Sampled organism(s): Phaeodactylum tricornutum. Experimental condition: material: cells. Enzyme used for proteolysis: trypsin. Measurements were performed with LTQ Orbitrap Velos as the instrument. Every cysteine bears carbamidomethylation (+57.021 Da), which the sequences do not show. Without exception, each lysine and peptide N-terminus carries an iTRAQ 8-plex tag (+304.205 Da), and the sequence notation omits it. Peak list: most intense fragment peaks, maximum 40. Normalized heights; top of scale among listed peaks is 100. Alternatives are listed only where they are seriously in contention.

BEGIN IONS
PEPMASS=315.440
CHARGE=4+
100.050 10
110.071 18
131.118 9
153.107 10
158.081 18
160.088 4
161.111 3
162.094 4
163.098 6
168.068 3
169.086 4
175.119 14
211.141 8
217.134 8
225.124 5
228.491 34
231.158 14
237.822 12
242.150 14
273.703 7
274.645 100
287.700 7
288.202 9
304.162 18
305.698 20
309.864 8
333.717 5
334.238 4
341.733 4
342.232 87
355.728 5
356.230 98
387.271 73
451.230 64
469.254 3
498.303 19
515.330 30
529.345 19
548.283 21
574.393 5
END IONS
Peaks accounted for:
m/z 175.119: y1 +R
m/z 304.162: y2 +E
m/z 451.230: y3 +F
m/z 548.283: y4 +P
m/z 274.645: y4++
m/z 231.158: b1++ +R
m/z 574.393: b2 +L
m/z 287.700: b2++
m/z 356.230: b3++ +H
m/z 237.822: b3+++
m/z 110.071: immonium H
Suggested sequence: RLHPFER (0.98)
Modifications: only the fixed ones
Chemical formula: C50[13C]7H91N18[15N]O13
Calculated monoisotopic mass: 1257.7249 Da
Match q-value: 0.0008
Observed mass: 1257.731 Da
Order taken from the database: none